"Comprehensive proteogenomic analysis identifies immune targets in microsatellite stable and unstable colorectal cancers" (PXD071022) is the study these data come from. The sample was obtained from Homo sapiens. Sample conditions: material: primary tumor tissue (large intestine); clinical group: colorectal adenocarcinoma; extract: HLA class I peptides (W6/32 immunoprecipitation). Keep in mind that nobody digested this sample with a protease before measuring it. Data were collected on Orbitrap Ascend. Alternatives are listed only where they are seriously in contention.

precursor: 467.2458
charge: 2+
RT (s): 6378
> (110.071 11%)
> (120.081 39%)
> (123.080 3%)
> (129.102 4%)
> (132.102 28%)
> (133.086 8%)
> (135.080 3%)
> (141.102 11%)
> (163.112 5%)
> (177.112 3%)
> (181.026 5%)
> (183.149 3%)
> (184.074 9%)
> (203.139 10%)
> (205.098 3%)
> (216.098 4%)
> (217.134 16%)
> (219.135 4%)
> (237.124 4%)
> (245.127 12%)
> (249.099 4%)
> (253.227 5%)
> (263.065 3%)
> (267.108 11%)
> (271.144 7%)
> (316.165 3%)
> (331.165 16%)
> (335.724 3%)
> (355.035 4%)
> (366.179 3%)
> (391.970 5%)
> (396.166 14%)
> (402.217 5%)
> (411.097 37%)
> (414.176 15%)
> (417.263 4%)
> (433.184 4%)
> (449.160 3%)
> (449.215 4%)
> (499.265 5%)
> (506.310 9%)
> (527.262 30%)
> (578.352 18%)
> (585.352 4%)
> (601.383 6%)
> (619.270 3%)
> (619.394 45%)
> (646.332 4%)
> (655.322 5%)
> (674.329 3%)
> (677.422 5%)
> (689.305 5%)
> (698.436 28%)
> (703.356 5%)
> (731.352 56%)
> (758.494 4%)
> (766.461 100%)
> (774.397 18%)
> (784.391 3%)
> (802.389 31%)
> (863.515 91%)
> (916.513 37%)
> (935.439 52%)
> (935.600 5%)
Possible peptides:
1. HEFLFGAL, almost certain, 99%
PTMs: none
Elemental formula: C46H64N10O11
Theoretical neutral mass: 932.4756 Da
Error: +1.5 ppm
Share of listed intensity explained: 32%
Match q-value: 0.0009
Order taken from the database: H1-E2
Identified fragments:
b6+ 731.35
imm F 120.08
b7+ 802.39
b4+ 527.26
y1+ 132.10
a7+ 774.40
b3+ 414.18
b3-H2O+ 396.17
b2+ 267.11
imm H 110.07
y2+ 203.14
a6+ 703.36
a4+ 499.27
a5+ 646.33
b2-H2O+ 249.10
b5+ 674.33
b6++ 366.18
Probable co-eluting peptide: APFLRIAF [z=2] - y2+ 237.12, b3+ 316.17, y4+ 506.31, b5+ 585.35, y5+ 619.39, b6+ 698.44, y6+ 766.46, y7+ 863.52